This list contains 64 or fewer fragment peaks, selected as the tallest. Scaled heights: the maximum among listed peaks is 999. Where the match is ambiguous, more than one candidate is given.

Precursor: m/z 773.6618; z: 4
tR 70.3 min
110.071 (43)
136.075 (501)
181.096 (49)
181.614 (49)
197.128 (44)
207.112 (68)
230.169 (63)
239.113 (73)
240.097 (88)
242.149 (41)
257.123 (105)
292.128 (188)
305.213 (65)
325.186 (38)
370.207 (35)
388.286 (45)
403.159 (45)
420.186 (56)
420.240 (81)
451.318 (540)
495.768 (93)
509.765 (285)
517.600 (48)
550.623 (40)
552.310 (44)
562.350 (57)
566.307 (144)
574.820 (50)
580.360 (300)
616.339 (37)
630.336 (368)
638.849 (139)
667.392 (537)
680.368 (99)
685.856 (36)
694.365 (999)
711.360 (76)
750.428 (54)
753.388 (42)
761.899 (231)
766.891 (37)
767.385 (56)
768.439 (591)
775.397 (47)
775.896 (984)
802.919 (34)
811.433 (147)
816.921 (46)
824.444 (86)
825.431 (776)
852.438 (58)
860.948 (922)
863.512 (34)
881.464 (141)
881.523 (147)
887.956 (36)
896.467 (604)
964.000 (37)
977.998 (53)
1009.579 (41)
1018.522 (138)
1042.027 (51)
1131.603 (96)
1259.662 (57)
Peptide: [TMTpro]-DQYLGHLQQYVAAYQQLTSEK[TMTpro] (0.99)
Mods: a TMTpro tag on the N-terminus and a TMTpro tag on K21; Chemical formula: C127[13C]14H217N31[15N]4O42; Calculated monoisotopic mass: 3090.6271 Da; Matched intensity: 85%; From protein: Golgin subfamily A member 2 (GOLGA2, Q08379); Protein positions: 613-633; Protein's organism: Homo sapiens; Precursor neutral mass: 3090.618 Da; Stretches of unproven order: Q2-Y3
Assignments:
110.071 (43) <imm H>
136.075 (501) <imm Y>
181.096 (49) <?>
181.614 (49) <?>
197.128 (44) <?>
207.112 (68) <?>
230.169 (63) <?>
239.113 (73) <?>
240.097 (88) <?>
242.149 (41) <LQ internal>
257.123 (105) <QQ internal>
292.128 (188) <QY internal>
305.213 (65) <intact tag>
325.186 (38) <?>
370.207 (35) <LQQ internal>
388.286 (45) <?>
403.159 (45) <?>
420.186 (56) <QQY internal>
420.240 (81) <b1>
451.318 (540) <y1>
495.768 (93) <?>
509.765 (285) <b6++>
517.600 (48) <?>
550.623 (40) <?>
552.310 (44) <?>
562.350 (57) <y2-H2O>
566.307 (144) <b7++>
574.820 (50) <?>
580.360 (300) <y2>
616.339 (37) <?>
630.336 (368) <b8++>
638.849 (139) <?>
667.392 (537) <y3>
680.368 (99) <?>
685.856 (36) <b9-NH3++>
694.365 (999) <b9++>
711.360 (76) <b3>
750.428 (54) <y4-H2O>
753.388 (42) <?>
761.899 (231) <?>
766.891 (37) <b10-H2O++>
767.385 (56) <b10-NH3++>
768.439 (591) <y4>
775.397 (47) <?>
775.896 (984) <b10++>
802.919 (34) <?>
811.433 (147) <?>
816.921 (46) <b11-NH3++>
824.444 (86) <b4>
825.431 (776) <b11++>
852.438 (58) <b12-NH3++>
860.948 (922) <b12++>
863.512 (34) <y5-H2O>
881.464 (141) <b5>
881.523 (147) <y5>
887.956 (36) <b13-NH3++>
896.467 (604) <b13++>
964.000 (37) <?>
977.998 (53) <b14++>
1009.579 (41) <y6>
1018.522 (138) <b6>
1042.027 (51) <b15++>
1131.603 (96) <b7>
1259.662 (57) <b8>

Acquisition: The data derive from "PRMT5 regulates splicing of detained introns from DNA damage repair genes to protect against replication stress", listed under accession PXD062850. Derived from Homo sapiens. Recorded for this sample: material: Merkel cell carcinoma cells. Proteins were proteolysed with trypsin. Spectra were acquired by HCD fragmentation; the instrument was Orbitrap Eclipse.